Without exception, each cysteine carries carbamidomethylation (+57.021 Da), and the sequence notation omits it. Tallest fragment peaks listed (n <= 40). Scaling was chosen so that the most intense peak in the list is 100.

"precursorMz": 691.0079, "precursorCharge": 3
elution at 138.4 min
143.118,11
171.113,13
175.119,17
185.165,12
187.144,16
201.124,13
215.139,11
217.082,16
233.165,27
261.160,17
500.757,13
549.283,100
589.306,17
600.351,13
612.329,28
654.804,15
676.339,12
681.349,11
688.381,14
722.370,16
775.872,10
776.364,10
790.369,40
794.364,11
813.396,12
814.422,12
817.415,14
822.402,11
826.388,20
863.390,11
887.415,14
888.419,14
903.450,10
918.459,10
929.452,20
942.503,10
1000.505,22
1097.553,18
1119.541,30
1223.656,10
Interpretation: ITSLAEETEPPIGSVENER (90%)
Modified residues: none | Formula: C87H143N23O35 | Monoisotopic mass: 2070.0117 Da | Bonds covered: 6 of 18 | Measured neutral mass: 2070.002 Da
Assignments: 175.119 y1 | 187.144 a2 | 215.139 b2 | 500.757 y9++ | 549.283 y10++ | 790.369 y7 | 903.450 y8 | 1000.505 y9 | 1097.553 y10

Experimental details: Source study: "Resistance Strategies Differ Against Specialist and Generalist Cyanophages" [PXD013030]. Sample details: organism: Synechococcus; treatment: cyanophage infection. The digesting enzyme was trypsin. Instrument used: Q Exactive. Fragmentation used: HCD.